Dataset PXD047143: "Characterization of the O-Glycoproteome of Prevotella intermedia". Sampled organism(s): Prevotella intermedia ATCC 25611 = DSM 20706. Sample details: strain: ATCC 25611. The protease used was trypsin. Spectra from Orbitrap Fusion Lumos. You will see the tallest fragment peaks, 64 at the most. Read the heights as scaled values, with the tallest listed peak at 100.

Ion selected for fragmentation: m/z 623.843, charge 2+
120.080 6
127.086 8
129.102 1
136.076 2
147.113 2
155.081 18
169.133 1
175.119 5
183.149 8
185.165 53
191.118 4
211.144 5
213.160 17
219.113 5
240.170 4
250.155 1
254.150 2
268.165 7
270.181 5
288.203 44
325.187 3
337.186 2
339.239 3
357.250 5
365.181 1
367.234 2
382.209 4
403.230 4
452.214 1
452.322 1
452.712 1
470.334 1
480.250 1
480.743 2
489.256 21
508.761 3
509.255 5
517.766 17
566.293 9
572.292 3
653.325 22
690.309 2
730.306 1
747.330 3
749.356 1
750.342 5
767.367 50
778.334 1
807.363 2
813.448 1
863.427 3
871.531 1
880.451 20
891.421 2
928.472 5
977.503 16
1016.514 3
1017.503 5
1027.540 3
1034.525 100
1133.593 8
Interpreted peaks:
127.086	int GP-28
136.076	immonium Y
155.081	int GP
175.119	y1
183.149	int PL-28
185.165	a2
211.144	int PL
213.160	b2
254.150	int VGP
268.165	int GPL
270.181	b3
288.203	y2
325.187	int PLN
339.239	a4
367.234	b4
382.209	int GPLN
403.230	y3
480.250	y8-18^2
480.743	y8-17^2
489.256	y8^2
508.761	y9-18^2
509.255	y9-17^2
517.766	y9^2
566.293	y4
653.325	y5
690.309	int PLNSYD
749.356	y6-18
750.342	y6-17
767.367	y6
863.427	y7-17
880.451	y7
977.503	y8
1016.514	y9-18
1017.503	y9-17
1034.525	y9
1133.593	y10
Interpretation: IVGPLNSYDLR
Reliability: confident
Competing matches: none
Elemental formula: C56H91N15O17; Theoretical neutral mass: 1245.6717 Da; Cleavages seen: 10 of 10; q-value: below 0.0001; Neutral mass: 1245.671 Da; Residues whose order the peaks leave open: none
Probable co-eluting peptide: FAVDNNDLPIK/2 at m/z 623.33, with y1 147.113, b2 219.113, y3 357.250, y4 470.334, y7 813.448, y8 928.472, y9 1027.540